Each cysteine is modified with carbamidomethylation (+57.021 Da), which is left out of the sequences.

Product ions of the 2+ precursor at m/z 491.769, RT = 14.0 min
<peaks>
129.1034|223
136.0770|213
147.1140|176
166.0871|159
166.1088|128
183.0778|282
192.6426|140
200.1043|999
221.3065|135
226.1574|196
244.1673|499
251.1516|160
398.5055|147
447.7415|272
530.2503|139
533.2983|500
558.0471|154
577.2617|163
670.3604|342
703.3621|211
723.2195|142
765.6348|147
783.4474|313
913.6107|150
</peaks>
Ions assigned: 147.1140 is y1, 244.1673 is y2, 533.2983 is y5, 670.3604 is y6, 783.4474 is y7, 200.1043 is b2, 129.1034 is y1-H2O, 226.1574 is y2-H2O, 447.7415 is y8-NH3++, 183.0778 is b2-NH3, 251.1516 is internal IH
Putative peptide: AQIHTSTPK
ID confidence: 0.99
Formula: C42H71N13O14
Matched intensity: 66%
Organism: Trichoplusia ni

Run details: In terms of species, the sample is from Trichoplusia ni. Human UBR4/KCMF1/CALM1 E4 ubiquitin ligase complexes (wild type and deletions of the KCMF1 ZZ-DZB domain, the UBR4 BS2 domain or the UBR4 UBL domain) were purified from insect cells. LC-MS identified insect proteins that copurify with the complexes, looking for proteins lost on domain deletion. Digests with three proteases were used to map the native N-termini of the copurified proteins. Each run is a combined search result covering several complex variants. The sample: strain: High Five cells; material: purified recombinant human UBR4/KCMF1/CALM1 complex with copurified insect proteins; extract: HisTrap affinity and size-exclusion purification. Proteins were subjected to digestion with trypsin. Fragment spectra were generated by HCD and measured on Orbitrap Exploris 480.